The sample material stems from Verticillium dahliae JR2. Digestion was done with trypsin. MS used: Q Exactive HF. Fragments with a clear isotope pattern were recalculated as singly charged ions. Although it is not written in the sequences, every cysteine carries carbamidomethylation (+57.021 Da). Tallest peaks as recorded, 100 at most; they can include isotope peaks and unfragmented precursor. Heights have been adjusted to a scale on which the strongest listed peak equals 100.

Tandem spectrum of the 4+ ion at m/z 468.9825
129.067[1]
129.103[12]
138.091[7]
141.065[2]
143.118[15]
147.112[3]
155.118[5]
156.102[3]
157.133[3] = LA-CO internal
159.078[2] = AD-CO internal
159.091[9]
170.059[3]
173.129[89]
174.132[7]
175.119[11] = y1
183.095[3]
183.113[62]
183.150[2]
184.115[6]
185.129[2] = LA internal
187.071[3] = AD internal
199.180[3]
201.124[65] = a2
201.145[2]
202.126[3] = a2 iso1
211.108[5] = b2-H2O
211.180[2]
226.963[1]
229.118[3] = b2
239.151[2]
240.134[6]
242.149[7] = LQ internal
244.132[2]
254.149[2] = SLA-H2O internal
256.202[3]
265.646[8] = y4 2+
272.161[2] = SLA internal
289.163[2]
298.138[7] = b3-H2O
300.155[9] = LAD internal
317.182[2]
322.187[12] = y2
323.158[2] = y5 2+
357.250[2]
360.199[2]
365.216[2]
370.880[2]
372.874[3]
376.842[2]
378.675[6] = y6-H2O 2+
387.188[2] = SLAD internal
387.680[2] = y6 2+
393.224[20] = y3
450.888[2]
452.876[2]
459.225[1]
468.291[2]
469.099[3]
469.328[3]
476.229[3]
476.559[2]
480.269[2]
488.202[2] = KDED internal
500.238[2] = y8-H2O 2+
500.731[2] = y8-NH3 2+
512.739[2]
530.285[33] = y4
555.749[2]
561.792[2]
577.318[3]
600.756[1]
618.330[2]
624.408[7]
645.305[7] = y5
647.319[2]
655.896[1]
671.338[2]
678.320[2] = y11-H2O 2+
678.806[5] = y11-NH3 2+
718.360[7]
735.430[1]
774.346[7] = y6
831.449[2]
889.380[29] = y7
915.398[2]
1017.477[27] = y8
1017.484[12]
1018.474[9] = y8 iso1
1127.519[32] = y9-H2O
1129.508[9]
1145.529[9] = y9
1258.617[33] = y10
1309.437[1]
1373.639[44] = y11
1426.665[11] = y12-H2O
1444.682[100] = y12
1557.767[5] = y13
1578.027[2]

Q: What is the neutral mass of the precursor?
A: The m/z less the proton mass (1.00728), all multiplied by 4, is 1871.901 Da.

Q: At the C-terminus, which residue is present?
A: That is arginine (R).

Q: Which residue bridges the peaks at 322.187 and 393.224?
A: gap=71.037; residue=alanine (A); residue mass=71.037

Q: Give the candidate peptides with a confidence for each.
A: EVSLADLQKDEDHAFR (prob. 0.99)

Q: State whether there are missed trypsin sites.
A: Missed after K9; count 1.

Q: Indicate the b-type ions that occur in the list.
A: b2.

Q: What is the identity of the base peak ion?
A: Ion y12 is the peak at m/z 1444.682: the last 12 residues (ADLQKDEDHAFR), charge 1+.

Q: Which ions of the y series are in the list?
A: y1, y2, y3, y4, y5, y6, y7, y8, y9, y10, y11, y12 and y13.